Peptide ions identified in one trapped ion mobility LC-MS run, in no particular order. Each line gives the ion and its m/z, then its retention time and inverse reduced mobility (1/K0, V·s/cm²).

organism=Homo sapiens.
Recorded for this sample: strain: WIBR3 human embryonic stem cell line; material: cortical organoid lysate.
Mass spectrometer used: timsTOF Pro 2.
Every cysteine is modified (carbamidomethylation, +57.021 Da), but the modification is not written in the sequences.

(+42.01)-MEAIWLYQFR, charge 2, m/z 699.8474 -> 1/K0 0.976, RT 99.4 min
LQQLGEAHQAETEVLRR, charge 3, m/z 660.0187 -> 1/K0 0.896, RT 32.6 min
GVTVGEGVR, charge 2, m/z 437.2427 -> 1/K0 0.764, RT 14.0 min
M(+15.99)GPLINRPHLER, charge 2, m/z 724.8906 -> 1/K0 0.966, RT 22.4 min
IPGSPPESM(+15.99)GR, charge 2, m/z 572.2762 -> 1/K0 0.856, RT 13.2 min
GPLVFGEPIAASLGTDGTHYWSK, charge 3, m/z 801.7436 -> 1/K0 1.038, RT 72.2 min
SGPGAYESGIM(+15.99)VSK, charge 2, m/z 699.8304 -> 1/K0 0.933, RT 27.9 min
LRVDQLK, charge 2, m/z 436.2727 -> 1/K0 0.803, RT 15.5 min
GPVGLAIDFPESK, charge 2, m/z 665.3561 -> 1/K0 0.930, RT 58.4 min
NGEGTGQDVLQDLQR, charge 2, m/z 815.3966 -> 1/K0 0.992, RT 44.3 min
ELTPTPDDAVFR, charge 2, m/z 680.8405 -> 1/K0 0.932, RT 47.8 min
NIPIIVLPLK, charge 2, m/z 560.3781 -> 1/K0 0.846, RT 72.6 min
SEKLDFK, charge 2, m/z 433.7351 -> 1/K0 0.764, RT 10.9 min
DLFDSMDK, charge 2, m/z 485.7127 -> 1/K0 0.796, RT 46.0 min
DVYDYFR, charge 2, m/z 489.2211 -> 1/K0 0.787, RT 50.2 min
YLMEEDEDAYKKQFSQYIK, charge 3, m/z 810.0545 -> 1/K0 0.952, RT 56.5 min
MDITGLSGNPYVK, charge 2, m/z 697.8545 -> 1/K0 0.958, RT 52.3 min
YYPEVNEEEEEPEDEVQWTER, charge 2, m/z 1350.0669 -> 1/K0 1.246, RT 54.7 min
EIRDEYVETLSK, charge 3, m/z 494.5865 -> 1/K0 0.766, RT 33.0 min
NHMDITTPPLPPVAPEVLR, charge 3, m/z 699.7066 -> 1/K0 0.830, RT 67.1 min
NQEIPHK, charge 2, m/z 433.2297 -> 1/K0 0.746, RT 3.9 min
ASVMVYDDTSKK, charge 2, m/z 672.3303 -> 1/K0 0.941, RT 16.0 min
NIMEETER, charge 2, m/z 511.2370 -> 1/K0 0.808, RT 16.1 min
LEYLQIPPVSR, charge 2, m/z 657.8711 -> 1/K0 0.919, RT 57.3 min
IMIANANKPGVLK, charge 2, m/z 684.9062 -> 1/K0 0.987, RT 30.2 min
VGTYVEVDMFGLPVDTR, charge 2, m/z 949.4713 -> 1/K0 1.099, RT 76.0 min
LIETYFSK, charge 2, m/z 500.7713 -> 1/K0 0.815, RT 39.8 min
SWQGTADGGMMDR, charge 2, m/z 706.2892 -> 1/K0 0.912, RT 31.4 min